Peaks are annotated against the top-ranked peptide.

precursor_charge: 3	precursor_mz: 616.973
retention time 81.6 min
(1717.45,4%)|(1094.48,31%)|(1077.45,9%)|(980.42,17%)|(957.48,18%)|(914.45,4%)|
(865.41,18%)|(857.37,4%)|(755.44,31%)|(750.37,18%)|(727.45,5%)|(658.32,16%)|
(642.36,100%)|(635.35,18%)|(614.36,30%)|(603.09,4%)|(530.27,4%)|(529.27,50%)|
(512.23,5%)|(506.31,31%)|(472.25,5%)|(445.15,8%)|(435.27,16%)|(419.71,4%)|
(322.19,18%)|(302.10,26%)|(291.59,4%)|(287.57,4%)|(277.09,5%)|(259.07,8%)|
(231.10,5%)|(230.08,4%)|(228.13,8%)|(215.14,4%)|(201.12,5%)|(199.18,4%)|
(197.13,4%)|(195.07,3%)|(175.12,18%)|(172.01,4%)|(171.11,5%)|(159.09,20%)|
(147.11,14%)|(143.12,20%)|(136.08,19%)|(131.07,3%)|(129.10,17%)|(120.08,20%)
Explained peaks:
- y(1), 175.12
- y(2), 322.19
- y(3), 435.27
- y(4), 506.31
- y(5), 635.35
- y(6), 750.37
- y(7), 865.41
- y(8), 980.42
- y(9), 1094.48
- b(4), 472.25
- b(5), 529.27
- b(6), 642.36
- b(7), 755.44
- y(9)-NH3, 1077.45
- a(6), 614.36
- int(GI-CO), 143.12
- int(GI), 171.11
- int(LN), 228.13
- int(ND), 230.08
- immonium F, 120.08
Shortlist: {"RESVGILNDDDEALFR": "99%"}
Chemical formula: C78H125N23O29
Calculated mass: 1847.9014 Da
Bonds covered: 12 of 15
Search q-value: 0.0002

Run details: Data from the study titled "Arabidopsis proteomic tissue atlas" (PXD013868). Derived from Arabidopsis thaliana. Sample details: strain: Columbia-0; genotype: wild type. Protease used: trypsin. Recorded with HCD fragmentation (instrument: Q Exactive HF).